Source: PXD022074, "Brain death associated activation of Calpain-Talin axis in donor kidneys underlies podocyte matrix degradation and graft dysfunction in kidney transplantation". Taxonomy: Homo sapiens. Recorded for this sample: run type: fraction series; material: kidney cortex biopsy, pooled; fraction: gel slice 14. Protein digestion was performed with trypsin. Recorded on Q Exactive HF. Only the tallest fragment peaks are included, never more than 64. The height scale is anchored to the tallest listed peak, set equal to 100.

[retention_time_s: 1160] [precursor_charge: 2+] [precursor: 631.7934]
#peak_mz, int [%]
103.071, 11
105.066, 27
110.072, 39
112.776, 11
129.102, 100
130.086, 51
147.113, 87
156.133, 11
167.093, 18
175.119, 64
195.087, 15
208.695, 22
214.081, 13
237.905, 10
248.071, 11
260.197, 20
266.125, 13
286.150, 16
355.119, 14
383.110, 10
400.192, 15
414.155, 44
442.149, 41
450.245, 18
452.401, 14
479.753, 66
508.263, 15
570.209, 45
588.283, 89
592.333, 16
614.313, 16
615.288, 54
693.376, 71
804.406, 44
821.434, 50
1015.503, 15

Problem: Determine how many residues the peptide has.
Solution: A total of 12 residues.

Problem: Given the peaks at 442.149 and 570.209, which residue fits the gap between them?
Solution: The match is glutamine (Q): gap 128.060, residue mass 128.059.

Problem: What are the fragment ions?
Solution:
ion	m/z
y1	147.11
y2	260.20
y6	592.33
y7	693.38
y8	821.43
y9(2+)	479.75
y10	1015.50
y10(2+)	508.26
y11(2+)	588.28
b2	248.07
b4	442.15
b5	570.21
y1-18	129.10
y1-17	130.09
y8-17	804.41
a4	414.16
internal GH-28	167.09
internal GH	195.09
internal HQ	266.13
internal C[Carbamidomethyl]GH	355.12
imm. H	110.07

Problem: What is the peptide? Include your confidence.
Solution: SC[Carbamidomethyl]GHQTSASSLK
Certainty: secure, 99%

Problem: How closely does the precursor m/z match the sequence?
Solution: Against the calculated m/z of 631.7933, the error is +0.1 ppm.

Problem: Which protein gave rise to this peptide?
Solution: Ras-related GTP-binding protein C (RRAGC, Q9HB90), residues 376 to 387.

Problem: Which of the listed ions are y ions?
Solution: y1, y2, y6, y7, y8, y9, y10 and y11.

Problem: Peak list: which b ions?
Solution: b2, b4 and b5.